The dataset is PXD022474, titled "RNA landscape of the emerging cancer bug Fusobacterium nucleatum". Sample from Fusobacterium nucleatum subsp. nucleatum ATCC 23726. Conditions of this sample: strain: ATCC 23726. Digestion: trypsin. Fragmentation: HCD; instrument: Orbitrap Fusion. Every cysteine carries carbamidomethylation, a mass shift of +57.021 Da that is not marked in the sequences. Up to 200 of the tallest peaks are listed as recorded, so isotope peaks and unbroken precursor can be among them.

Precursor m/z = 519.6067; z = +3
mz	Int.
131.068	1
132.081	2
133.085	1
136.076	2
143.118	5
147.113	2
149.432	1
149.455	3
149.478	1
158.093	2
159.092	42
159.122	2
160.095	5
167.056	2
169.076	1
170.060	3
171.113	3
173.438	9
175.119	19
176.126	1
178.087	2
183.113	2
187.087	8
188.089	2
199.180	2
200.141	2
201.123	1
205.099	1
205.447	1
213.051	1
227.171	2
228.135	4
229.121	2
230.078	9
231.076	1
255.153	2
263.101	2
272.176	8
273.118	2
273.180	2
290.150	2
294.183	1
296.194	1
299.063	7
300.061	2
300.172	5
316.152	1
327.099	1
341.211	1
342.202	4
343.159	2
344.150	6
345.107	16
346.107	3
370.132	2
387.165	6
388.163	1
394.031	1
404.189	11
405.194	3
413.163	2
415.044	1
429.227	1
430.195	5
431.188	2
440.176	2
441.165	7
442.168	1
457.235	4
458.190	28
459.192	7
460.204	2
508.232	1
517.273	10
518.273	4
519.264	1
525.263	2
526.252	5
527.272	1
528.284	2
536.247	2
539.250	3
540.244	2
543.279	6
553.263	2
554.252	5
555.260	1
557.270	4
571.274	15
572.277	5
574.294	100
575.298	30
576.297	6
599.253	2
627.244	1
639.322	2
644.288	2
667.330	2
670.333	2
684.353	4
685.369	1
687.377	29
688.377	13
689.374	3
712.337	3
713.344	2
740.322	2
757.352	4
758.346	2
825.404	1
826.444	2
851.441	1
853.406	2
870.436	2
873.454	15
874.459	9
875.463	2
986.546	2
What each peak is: y1 +R 175.12; y2 +D 290.15; y3 +N 404.19; y4 +I 517.27; y5 +G 574.29; y6 +I 687.38; y7 +W 873.45; y8 +I 986.55; b2 +IN 228.14; b3 +D 343.16; b4 +D 458.19; b5 +I 571.27; b6 +I 684.35; b7 +W 870.44; y1-NH3 158.09; y2-NH3 273.12; y3-NH3 387.17; y5-NH3 557.27; b4-H2O 440.18; b4-NH3 441.17; b5-H2O 553.26; b5-NH3 554.25; b6-NH3 667.33; b7-NH3 853.41; a2 200.14; a4 430.20; a5 543.28; internal-IG-CO 143.12; internal-IG 171.11; internal-DI-CO 201.12; internal-DI 229.12; internal-ND 230.08; internal-IW-CO 272.18; internal-IW 300.17; internal-DII 342.20; internal-NDD 345.11; internal-DIIW 528.28; imm. W 159.09; imm. W isotope 160.10; internal-IW-CO isotope 273.18; internal-NDD isotope 346.11; y3 isotope 405.19; b4-NH3 isotope 442.17; b4 isotope 459.19; y4 isotope 518.27; b5-NH3 isotope 555.26; b5 isotope 572.28; y5 isotope 575.30; y5 2nd isotope 576.30; y6 isotope 688.38; y6 2nd isotope 689.37; y7 isotope 874.46; y7 2nd isotope 875.46
Top hit: INDDIIWIGINDR
Confidence: 99%
Competing matches: -
Monoisotopic mass: 1555.7995 Da
Precursor error: -0.8 ppm
Explained intensity: 78%
Protein: Metallo-beta-lactamase domain protein (fprA, D5RFV7)
Order not shown by the fragments: I1-N2